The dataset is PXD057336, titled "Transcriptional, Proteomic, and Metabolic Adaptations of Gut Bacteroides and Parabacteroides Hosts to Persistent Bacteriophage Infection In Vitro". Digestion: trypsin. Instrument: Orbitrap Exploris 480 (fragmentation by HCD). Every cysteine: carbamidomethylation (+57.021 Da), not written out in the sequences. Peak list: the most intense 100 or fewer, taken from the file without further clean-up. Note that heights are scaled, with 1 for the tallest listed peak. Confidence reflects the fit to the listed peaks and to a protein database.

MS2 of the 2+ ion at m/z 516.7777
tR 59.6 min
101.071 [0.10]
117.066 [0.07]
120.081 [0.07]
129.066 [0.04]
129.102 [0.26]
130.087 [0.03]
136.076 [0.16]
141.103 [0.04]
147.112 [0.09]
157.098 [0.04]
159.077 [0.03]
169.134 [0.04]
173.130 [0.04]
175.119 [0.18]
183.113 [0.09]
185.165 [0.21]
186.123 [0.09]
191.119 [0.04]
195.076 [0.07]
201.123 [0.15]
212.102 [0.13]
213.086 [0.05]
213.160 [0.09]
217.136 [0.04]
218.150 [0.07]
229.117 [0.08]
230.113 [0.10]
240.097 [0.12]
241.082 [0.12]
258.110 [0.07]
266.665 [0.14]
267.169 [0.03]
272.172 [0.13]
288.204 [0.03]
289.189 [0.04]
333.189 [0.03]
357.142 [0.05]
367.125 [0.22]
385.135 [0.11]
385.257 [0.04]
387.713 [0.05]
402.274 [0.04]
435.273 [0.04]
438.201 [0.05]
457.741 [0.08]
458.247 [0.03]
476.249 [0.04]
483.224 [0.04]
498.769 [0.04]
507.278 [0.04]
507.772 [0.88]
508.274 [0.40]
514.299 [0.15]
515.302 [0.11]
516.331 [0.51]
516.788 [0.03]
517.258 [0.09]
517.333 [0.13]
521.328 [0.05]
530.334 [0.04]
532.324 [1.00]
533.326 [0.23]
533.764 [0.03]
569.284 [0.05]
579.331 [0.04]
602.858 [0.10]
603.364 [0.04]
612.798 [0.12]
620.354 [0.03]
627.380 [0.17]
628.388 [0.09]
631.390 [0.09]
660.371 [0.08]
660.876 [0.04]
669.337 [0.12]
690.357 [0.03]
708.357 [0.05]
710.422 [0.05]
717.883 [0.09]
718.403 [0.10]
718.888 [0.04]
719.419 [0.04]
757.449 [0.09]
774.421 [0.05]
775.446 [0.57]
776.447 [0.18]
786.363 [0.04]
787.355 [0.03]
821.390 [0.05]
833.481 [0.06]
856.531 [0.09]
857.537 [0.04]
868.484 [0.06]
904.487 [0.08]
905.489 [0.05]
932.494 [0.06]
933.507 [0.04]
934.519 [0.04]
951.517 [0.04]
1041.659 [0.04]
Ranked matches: {"QEGSVPFIR": "99%"}
Theoretical neutral mass: 1031.5400 Da; Mass error: +0.8 ppm; Cleavages seen: 7 of 8; Precursor neutral mass: 1031.541 Da; Stretches of unproven order: G3-S4
What each peak is: 532.324: y4 | 507.772: p-H2O^2+ | 775.446: y7 | 508.274: p-H2O^2+ isotope | 533.326: y4 isotope | 776.447: y7 isotope | 175.119: y1 | 266.665: y4^2+ | 240.097: b2-H2O | 241.082: b2-NH3 | 385.135: b4-NH3 | 101.071: a1 | 230.113: a2 | 631.390: y5 | 904.487: y8 | 120.081: F immonium | 258.110: b2 | 905.489: y8 isotope | 435.273: y3 | 483.224: b5-H2O | 288.204: y2 | 267.169: y4^2+ isotope
Another precursor seems to contribute: VGTM[Oxidation]IEIPR (2+), giving 157.098: b2 | 272.172: y2 | 385.257: y3 | 514.299: y4 | 627.380: y5 | 774.421: y6